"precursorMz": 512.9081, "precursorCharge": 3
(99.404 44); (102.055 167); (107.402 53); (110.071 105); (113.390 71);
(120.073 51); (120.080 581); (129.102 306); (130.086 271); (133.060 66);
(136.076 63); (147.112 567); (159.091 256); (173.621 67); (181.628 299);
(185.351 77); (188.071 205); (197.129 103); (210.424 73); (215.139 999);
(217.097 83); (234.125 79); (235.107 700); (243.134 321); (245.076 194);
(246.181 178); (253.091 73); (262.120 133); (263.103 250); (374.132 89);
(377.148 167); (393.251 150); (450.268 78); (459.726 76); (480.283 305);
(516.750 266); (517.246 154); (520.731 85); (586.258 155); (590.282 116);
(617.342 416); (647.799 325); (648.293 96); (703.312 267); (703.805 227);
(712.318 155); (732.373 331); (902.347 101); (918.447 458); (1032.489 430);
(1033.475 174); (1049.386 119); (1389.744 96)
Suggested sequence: LEDFNWDHSFVK
Conf.: 99%
Competing matches: n/a
Elemental formula: C72H97N17O21 | Monoisotopic mass: 1535.7045 Da | Precursor error: -1.3 ppm | Intensity explained: 80% | Bond coverage: 11 of 11 | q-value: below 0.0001 | Measured neutral mass: 1535.702 Da | Order not fixed by the main ion series: none
Matched peaks: E immonium (102.055); H immonium (110.071); F immonium (120.080); y1-H2O (129.102); y1-NH3 (130.086); y1 (147.112); W immonium (159.091); y3++ (197.129); a2 (215.139); int. SF-H2O (217.097); int. FN-CO (234.125); int. SF (235.107); b2 (243.134); int. ED (245.076); y2 (246.181); int. FN (262.120); int. DF (263.103); int. DFN (377.148); y3 (393.251); y7++ (459.726); y4 (480.283); y8++ (516.750); y9++ (590.282); y5 (617.342); y10++ (647.799); y11-H2O++ (703.312); y11-NH3++ (703.805); y11++ (712.318); y6 (732.373); y7 (918.447); y8 (1032.489)

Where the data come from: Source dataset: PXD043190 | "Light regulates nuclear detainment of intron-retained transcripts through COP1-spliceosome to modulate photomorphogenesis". Species sampled: Arabidopsis thaliana. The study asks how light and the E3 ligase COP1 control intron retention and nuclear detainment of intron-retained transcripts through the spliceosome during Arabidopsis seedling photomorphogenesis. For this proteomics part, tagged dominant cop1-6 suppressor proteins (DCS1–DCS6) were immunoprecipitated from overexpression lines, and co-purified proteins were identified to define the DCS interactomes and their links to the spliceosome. Sample conditions: genotype: DCS2 overexpression (YFP tag); treatment: immunoprecipitation bait DCS2 (YFP tag). Protein digestion was performed with trypsin. The spectra come from Orbitrap Fusion, and fragmentation was by HCD.